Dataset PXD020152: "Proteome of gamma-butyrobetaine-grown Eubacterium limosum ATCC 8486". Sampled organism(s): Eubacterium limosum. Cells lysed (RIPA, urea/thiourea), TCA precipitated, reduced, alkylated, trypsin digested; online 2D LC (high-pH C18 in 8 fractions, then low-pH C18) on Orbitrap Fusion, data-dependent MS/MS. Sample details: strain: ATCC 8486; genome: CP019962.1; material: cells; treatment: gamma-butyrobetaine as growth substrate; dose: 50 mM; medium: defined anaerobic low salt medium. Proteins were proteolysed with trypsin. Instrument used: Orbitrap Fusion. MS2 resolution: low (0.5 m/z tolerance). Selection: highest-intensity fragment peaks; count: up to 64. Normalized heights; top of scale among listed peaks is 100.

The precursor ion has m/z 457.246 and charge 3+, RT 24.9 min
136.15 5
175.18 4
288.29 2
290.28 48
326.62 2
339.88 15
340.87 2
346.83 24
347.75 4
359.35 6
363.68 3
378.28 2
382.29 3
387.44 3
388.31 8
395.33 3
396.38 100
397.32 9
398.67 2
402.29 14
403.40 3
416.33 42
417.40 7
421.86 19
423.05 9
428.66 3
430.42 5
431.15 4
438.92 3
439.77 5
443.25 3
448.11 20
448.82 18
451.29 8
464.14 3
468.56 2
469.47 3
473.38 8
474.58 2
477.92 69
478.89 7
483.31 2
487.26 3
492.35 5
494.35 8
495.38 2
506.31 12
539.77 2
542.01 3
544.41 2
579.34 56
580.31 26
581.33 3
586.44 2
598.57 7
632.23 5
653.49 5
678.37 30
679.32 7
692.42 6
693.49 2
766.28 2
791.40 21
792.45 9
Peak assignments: 175.18 (y_1 +R), 288.29 (y_2 +I), 359.35 (y_3 +A), 416.33 (y_4 +G), 579.34 (y_5 +Y), 290.28 (y_5++), 692.42 (y_6 +I), 346.83 (y_6++), 382.29 (y_7++ +A), 395.33 (b_4), 678.37 (b_7 +DPA), 339.88 (b_7++), 791.40 (b_8 +I), 396.38 (b_8++), 477.92 (b_9++ +Y), 506.31 (b_10++ +G), 136.15 (imm. Y), 417.40 (y_4 isotope), 580.31 (y_5 isotope), 679.32 (b_7 isotope), 693.49 (y_6 isotope), 792.45 (b_8 isotope)
Best match: VHTGDPAIYGAIR
Conf.: 0.99
PTMs: none
Molecular formula: C61H96N18O18
Share of listed intensity explained: 68%
Backbone bonds with an ion: 8 of 12
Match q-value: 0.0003
Neutral mass: 1368.716 Da
Residues whose order the peaks leave open: V1-G4, D5-P6